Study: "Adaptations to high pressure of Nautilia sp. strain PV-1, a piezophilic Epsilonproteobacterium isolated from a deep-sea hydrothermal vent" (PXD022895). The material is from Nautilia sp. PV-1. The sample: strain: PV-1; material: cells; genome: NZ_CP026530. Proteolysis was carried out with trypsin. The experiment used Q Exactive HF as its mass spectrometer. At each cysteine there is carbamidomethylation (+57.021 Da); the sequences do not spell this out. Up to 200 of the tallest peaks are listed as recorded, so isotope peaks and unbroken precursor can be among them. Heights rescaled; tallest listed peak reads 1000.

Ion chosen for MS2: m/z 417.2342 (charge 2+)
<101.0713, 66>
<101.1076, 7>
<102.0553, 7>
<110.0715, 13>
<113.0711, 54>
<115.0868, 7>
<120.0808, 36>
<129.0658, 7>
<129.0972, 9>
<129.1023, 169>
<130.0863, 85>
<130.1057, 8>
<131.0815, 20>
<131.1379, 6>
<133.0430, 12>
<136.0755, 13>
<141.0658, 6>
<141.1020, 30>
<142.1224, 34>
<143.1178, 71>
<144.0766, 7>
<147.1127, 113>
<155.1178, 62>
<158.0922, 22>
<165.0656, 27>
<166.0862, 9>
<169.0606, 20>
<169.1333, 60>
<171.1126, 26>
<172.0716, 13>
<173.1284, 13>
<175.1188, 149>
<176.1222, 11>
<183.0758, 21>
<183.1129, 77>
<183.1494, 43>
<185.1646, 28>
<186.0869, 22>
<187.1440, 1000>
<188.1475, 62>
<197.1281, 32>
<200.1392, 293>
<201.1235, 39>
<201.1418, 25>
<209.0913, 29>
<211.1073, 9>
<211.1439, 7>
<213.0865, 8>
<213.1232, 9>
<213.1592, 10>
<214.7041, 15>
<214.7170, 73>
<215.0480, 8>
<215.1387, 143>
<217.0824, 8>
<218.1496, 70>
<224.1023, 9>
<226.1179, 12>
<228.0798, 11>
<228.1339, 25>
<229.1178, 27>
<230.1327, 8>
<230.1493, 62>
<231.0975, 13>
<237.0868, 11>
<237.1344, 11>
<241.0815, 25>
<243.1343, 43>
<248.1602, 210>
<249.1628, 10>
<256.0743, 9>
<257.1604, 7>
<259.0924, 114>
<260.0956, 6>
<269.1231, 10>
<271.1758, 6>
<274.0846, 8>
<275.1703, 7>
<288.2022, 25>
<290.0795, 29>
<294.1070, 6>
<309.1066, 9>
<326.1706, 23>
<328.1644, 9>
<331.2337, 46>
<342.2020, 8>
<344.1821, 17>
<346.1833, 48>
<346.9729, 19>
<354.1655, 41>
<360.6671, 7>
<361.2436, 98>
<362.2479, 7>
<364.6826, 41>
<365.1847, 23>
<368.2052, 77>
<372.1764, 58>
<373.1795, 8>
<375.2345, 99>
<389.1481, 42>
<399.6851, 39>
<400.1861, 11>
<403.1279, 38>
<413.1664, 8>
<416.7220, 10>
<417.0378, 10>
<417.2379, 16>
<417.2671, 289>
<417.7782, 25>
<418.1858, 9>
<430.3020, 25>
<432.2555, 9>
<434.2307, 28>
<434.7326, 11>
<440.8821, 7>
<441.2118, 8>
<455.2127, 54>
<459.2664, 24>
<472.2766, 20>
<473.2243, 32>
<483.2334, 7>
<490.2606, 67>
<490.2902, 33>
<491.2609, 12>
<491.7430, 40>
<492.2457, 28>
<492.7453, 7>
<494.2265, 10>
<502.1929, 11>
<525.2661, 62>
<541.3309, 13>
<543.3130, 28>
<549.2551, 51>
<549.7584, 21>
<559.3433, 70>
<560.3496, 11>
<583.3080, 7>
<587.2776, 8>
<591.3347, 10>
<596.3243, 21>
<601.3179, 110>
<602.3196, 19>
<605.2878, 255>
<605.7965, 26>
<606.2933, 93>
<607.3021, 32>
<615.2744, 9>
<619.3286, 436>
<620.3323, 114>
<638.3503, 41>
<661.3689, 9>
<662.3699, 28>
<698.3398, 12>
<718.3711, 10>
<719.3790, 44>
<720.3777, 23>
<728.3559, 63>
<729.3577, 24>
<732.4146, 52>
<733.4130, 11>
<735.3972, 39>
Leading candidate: TIEEITK
Probability: 99%
Modified residues: none | Calculated mass: 832.4542 Da | Precursor error: -0.4 ppm | Matched intensity: 45% | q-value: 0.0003 | Source protein: TPR repeat protein (NAMH_0329, B9L7Z4) | Observed mass: 832.454 Da | Stretches of unproven order: none
Assigned peaks: 101.11 (immonium K), 102.06 (immonium E), 129.10 (y1-H2O+), 130.09 (y1-NH3+), 130.11 (y1-H2O+ iso1), 147.11 (y1+), 187.14 (a2+), 188.15 (a2+ iso1), 197.13 (b2-H2O+), 215.14 (b2+), 230.15 (y2-H2O+), 231.10 (internal-EE-CO), 237.13 (y4-NH3++), 241.08 (internal-EE-H2O), 243.13 (internal-IE), 248.16 (y2+), 249.16 (y2+ iso1), 259.09 (internal-EE), 260.10 (internal-EE iso1), 326.17 (b3-H2O+), 344.18 (b3+), 354.17 (internal-IEE-H2O), 361.24 (y3+), 362.25 (y3+ iso1), 372.18 (internal-IEE), 373.18 (internal-IEE iso1), 455.21 (b4-H2O+), 472.28 (y4-H2O+), 473.22 (b4+), 490.29 (y4+), 601.32 (y5-H2O+), 602.32 (y5-H2O+ iso1), 619.33 (y5+), 620.33 (y5+ iso1), 732.41 (y6+), 733.41 (y6+ iso1)